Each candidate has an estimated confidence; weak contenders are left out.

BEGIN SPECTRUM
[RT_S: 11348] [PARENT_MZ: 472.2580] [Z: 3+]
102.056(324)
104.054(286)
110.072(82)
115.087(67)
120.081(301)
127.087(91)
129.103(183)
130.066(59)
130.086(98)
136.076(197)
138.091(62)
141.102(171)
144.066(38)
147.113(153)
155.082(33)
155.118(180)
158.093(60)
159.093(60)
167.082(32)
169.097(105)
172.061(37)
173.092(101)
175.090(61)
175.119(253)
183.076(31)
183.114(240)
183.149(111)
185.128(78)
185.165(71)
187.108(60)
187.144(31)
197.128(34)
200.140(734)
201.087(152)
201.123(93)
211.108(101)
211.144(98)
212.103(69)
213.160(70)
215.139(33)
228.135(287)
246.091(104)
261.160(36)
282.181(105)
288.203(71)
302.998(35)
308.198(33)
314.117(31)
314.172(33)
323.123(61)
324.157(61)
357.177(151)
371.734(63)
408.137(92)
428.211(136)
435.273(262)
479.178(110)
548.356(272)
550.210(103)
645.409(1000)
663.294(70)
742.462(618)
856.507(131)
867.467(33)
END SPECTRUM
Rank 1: NLEAMNPPLFLR (0.99)
Formula: C64H103N17O17S; Calculated monoisotopic mass: 1413.7439 Da; Intensity explained: 65%; Bonds covered: 10 of 11; Protein match: Ubiquitin conjugation factor E4 A (UBE4A, Q14139); Taxon: Homo sapiens; Neutral mass: 1413.752 Da; Order not shown by the fragments: N1-L2
Peaks accounted for:
645.409: y5
200.140: a2
742.462: y6
102.056: immonium E
120.081: immonium F
228.135: b2
104.054: immonium M
548.356: y4
435.273: y3
175.119: y1
201.087: internal EA
357.177: b3
428.211: b4
856.507: y7
183.149: internal PL-CO
246.091: internal MN
173.092: internal EA-CO
211.108: b2-NH3
211.144: internal PL
288.203: y2
212.103: internal NP
371.734: y6^2
158.093: y1-NH3
261.160: internal LF
314.172: internal LEA
308.198: internal PPL
183.076: internal EA-H2O

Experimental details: Organism(s): Homo sapiens. Sample details: material: cell line; strain: CAOV3. Protease used: trypsin. Fragment ions were generated by HCD.